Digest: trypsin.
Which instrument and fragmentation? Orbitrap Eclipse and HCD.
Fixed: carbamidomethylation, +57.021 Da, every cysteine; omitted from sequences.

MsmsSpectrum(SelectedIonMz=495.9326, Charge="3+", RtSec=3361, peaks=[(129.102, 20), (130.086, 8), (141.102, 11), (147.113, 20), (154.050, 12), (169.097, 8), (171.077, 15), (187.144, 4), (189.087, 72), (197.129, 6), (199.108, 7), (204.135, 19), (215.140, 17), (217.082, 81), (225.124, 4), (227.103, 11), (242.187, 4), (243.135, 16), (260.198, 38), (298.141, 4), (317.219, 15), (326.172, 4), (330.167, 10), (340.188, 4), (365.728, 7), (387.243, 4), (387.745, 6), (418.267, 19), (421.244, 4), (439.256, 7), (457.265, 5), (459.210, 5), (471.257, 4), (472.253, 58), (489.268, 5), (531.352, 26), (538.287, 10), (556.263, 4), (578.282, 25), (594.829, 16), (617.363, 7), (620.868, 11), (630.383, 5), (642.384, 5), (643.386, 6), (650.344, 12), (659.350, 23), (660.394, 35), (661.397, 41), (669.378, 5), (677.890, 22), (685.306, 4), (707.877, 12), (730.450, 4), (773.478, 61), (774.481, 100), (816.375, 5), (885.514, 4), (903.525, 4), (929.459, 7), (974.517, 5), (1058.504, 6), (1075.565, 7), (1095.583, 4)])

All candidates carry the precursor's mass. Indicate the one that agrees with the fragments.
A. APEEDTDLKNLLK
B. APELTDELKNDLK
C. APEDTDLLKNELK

Answer: B
Matched b and y ions by option: 8 for A, 14 for B and 7 for C.

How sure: confident, 99%
Interpreted peaks:
  147.113 y1
  260.198 y2
  489.268 y4
  617.363 y5
  730.450 y6
  365.728 y6^2
  974.517 y8
  1075.565 y9
  538.287 y9^2
  594.829 y10^2
  659.350 y11^2
  707.877 y12^2
  472.253 y12^3
  169.097 b2
  298.141 b3
  129.102 y1-H2O
  130.086 y1-NH3
  242.187 y2-H2O
  471.257 y4-H2O
  421.244 y7-H2O^2
  650.344 y11-H2O^2
  141.102 a2
  340.188 int PEL
  556.263 int PELTD
  685.306 int PELTDE
Probable co-eluting peptide: SELELTLGK (2+), giving y2 204.135, b2 217.082, y3 317.219, b3 330.167, y4 418.267, b4 459.210, y5 531.352, y6 660.394, y7 773.478